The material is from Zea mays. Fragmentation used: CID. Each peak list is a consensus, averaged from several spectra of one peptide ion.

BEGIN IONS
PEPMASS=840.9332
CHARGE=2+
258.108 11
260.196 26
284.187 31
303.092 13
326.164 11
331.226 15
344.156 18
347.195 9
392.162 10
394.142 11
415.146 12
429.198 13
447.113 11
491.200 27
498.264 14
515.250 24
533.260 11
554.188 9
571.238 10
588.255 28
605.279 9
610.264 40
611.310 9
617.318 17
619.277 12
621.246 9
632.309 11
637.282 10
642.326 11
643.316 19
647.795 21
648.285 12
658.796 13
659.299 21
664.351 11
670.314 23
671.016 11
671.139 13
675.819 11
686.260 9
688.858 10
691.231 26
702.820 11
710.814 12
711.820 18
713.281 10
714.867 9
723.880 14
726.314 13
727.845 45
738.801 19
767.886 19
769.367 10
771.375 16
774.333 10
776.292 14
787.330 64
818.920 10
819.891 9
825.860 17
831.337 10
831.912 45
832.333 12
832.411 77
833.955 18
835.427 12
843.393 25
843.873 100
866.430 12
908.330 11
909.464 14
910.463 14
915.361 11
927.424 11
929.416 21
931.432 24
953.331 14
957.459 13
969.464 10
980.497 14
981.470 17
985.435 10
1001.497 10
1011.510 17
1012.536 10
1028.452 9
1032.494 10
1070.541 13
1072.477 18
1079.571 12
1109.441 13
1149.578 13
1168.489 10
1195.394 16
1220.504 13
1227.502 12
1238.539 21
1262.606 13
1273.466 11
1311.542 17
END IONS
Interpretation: FSALNHTSYSELALK
Chance of being right: 0.99
Also possible: none
Formula: C76H117N19O24
Marked peaks:
- y2, 260.196
- y3, 331.226
- b5-H2O, 515.250
- b5, 533.260
- b11-H2O^2+, 610.264
- b11^2+, 619.277
- a6, 642.326
- b6, 670.314
- b12^2+, 675.819
- b13-NH3^2+, 702.820
- y13-H2O^2+, 714.867
- y13^2+, 723.880
- b14^2+, 767.886
- b7, 771.375
- parent-H2O^2+, 831.912
- parent-NH3^2+, 832.411
- y8, 910.463
- y9, 1011.510
- b11-NH3, 1220.504
- y11, 1262.606